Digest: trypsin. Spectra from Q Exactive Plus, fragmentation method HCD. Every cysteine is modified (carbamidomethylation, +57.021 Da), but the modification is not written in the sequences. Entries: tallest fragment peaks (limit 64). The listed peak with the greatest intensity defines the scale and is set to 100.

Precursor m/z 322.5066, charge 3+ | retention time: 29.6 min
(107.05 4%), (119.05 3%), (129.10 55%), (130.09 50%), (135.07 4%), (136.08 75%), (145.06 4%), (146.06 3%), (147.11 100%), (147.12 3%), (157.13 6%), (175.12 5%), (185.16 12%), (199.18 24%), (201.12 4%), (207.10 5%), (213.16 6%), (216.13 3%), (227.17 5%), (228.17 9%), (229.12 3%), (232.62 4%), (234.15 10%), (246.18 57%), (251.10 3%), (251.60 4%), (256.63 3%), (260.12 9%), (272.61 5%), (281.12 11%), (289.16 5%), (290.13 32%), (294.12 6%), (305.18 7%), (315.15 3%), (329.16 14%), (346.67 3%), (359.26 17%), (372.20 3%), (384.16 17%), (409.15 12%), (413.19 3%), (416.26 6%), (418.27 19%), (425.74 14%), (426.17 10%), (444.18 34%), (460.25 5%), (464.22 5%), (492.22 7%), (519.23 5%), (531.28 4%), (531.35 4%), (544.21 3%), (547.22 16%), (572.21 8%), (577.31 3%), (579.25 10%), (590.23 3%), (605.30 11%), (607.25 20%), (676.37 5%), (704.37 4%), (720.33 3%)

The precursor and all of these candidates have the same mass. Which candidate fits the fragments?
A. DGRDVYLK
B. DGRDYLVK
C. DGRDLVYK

Result: B, DGRDYLVK. b and y ions with a match: 4 for A, 8 for B and 4 for C.

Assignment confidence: 99%
Annotation: 129.10: y1-H2O; 130.09: y1-NH3; 136.08: imm. Y; 145.06: a2; 147.11: y1; 185.16: internal LV-CO; 213.16: internal LV; 228.17: y2-H2O; 246.18: y2; 329.16: b3; 359.26: y3; 425.74: y7^2; 426.17: b4-H2O; 444.18: b4; 492.22: internal GRDY; 579.25: a5; 607.25: b5; 720.33: b6